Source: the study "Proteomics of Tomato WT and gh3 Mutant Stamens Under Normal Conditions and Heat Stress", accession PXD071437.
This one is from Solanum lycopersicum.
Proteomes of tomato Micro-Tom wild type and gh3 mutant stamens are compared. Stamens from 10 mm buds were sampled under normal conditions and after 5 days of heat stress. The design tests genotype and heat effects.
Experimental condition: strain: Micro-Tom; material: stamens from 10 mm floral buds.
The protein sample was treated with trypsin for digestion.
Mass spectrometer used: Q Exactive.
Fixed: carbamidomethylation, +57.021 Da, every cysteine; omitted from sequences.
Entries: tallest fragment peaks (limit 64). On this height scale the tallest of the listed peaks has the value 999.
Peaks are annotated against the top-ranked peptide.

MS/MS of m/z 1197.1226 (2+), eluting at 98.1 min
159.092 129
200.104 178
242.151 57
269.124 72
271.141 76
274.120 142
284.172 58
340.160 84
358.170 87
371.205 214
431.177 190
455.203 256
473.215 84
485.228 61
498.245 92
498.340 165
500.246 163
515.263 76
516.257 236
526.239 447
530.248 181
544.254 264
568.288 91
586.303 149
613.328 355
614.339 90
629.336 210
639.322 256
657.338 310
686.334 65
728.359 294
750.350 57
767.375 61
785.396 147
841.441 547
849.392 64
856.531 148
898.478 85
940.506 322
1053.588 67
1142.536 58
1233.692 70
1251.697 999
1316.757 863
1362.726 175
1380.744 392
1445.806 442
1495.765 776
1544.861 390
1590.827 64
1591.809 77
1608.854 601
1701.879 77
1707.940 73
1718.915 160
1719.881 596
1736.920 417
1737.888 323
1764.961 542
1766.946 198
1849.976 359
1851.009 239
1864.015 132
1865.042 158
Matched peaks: 159.092 imm W, 200.104 b3, 242.151 int. IQ, 271.141 b4, 274.120 int. SW, 284.172 y2, 340.160 b5-H2O, 358.170 b5, 371.205 y3, 500.246 y4, 515.263 int. SWIQ, 516.257 a6, 526.239 b6-H2O, 544.254 b6, 613.328 y5, 639.322 b7-H2O, 657.338 b7, 728.359 y6, 767.375 b8-H2O, 785.396 b8, 841.441 y7, 898.478 b9, 940.506 y8, 1053.588 y9, 1142.536 b11, 1233.692 y11-H2O, 1251.697 y11, 1362.726 y12-H2O, 1380.744 y12, 1495.765 y13, 1590.827 y14-H2O, 1591.809 y14-NH3, 1608.854 y14, 1718.915 y15-H2O, 1719.881 y15-NH3, 1736.920 y15, 1849.976 y16
Potential peptides:
1. AAGASWIQLDEPTLVLDLESHK (secure, 99%)
Modified residues: none
Matched intensity: 63%
Measured neutral mass: 2392.231 Da
Order not shown by the fragments: A1-G3, P12-T13, H21-K22